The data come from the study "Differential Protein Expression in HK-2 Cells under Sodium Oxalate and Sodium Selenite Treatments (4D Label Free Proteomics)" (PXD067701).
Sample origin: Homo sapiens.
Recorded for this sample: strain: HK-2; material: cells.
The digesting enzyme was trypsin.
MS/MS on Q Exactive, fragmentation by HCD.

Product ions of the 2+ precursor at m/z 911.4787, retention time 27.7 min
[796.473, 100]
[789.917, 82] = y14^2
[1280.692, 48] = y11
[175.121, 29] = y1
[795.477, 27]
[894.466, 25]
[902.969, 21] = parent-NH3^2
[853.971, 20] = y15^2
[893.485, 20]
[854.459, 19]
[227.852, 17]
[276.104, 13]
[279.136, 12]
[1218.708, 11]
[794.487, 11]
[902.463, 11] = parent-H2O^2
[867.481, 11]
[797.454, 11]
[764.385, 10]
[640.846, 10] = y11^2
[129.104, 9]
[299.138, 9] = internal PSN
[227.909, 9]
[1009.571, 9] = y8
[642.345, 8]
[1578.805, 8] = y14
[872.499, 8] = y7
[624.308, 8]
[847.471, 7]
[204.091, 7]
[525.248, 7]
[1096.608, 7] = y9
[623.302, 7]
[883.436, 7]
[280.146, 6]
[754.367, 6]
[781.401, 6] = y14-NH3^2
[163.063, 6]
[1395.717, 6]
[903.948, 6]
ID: DKPSNPSSHEVVAWIR
Confidence: strong
Modified residues: none
Formula: C80H124N24O25
Theoretical neutral mass: 1820.9169 Da
Precursor error: +14.2 ppm
Matched intensity: 41%
Backbone bonds with an ion: 7 of 15
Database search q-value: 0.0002
Protein: H/ACA ribonucleoprotein complex subunit DKC1 (DKC1, O60832)
Location: 95-110
Species: Homo sapiens
Neutral mass: 1820.943 Da
Stretches of unproven order: P3-N5, P6-S7, E10-I15